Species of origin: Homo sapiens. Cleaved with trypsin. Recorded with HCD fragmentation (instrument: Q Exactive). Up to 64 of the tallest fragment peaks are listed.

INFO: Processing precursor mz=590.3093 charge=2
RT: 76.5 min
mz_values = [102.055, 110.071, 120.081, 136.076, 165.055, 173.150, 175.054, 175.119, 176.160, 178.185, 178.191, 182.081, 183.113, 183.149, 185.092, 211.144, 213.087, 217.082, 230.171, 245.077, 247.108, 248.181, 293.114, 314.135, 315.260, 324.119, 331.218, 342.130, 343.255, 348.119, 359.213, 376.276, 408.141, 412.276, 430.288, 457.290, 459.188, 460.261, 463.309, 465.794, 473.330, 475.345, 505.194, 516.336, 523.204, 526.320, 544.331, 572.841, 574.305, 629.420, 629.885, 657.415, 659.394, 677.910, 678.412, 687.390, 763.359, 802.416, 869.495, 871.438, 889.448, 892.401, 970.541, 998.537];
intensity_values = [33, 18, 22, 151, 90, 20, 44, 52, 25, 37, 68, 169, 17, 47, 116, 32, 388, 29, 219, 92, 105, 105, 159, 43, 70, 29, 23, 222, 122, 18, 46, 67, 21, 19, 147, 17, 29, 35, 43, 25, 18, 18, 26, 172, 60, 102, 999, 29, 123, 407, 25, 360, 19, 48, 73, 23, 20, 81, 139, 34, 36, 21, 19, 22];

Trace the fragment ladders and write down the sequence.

Since the precursor at m/z 590.3093 has charge 2+, its neutral mass is 1178.604 Da.

Stepping through the b ions from the N-terminus, beginning from a proton (1.007):
b1 343.255: +342.248 = L/I with the terminal +229.16
b2 430.288: +87.033 = S
b3 544.331: +114.043 = N
b4 657.415: +113.084 = L/I
b6 869.495: +212.080 = possibly D + P (order not shown)
b7 998.537: +129.042 = E
From the last b ion up to MH+ less water: 163.06 = Y

These singly charged ions give only part of the sequence: [TMT6plex]-LSNL<gap 212.080>EY. L stands for leucine or isoleucine, which have the same mass.

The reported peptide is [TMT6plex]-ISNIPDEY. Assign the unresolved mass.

212.080 Da is PD, whose residues add up to 212.080.
Peptide mass: 1178.602 Da (calculated).

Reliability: 0.99
Assignments:
* 182.081 = y1 +Y
* 523.204 = y4 +PDE
* 343.255 = b1 +[TMT6plex]-I
* 430.288 = b2 +S
* 544.331 = b3 +N
* 657.415 = b4 +I
* 869.495 = b6 +PD
* 998.537 = b7 +E
* 293.114 = y2-18
* 408.141 = y3-18
* 505.194 = y4-18
* 412.276 = b2-18
* 526.320 = b3-18
* 315.260 = a1
* 516.336 = a3
* 629.420 = a4
* 970.541 = a7
* 183.149 = internal IP-28
* 185.092 = internal PD-28
* 211.144 = internal IP
* 213.087 = internal PD
* 217.082 = internal DE-28
* 245.077 = internal DE
* 324.119 = internal PDE-18
* 342.130 = internal PDE
* 102.055 = immonium E
* 136.076 = immonium Y
* 230.171 = whole tag